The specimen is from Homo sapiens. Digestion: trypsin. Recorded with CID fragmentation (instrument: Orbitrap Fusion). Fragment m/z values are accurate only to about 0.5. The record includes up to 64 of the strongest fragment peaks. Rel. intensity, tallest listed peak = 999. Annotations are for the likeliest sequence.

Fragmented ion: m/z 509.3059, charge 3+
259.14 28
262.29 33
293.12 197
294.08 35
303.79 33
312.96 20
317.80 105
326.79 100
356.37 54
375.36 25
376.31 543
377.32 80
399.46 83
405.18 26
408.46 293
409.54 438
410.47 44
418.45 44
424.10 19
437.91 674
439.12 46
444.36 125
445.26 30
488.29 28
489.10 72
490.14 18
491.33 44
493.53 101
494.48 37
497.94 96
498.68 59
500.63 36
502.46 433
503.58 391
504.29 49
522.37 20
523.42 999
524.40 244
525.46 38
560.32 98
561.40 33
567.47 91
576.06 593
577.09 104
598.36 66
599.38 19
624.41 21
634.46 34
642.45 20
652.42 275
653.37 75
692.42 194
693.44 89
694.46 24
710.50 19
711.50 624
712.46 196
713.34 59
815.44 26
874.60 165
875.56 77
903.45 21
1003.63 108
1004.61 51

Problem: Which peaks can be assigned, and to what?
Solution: y1 = 376.31 | y2 = 523.42 | y3 = 652.42 | y3^2 = 326.79 | y4 = 815.44 | y4^2 = 408.46 | b2 = 444.36 | b4 = 598.36 | b5 = 711.50 | b5^2 = 356.37 | b6 = 874.60 | b6^2 = 437.91 | b7 = 1003.63 | b7^2 = 502.46 | b8^2 = 576.06 | y3-H2O = 634.46 | y4-H2O^2 = 399.46 | y6^2 or b7-H2O^2 = 493.53 | y1 iso1 = 377.32 | b2 iso1 = 445.26 | y2 iso1 = 524.40 | b4 iso1 = 599.38 | y3 iso1 = 653.37 | b5 iso1 = 712.46 | b6 iso1 = 875.56 | b7 iso1 = 1004.61

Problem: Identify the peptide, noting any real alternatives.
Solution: {"[+229.1629]-LTPGLYEFK[+229.1629]": "near certain, 99%"}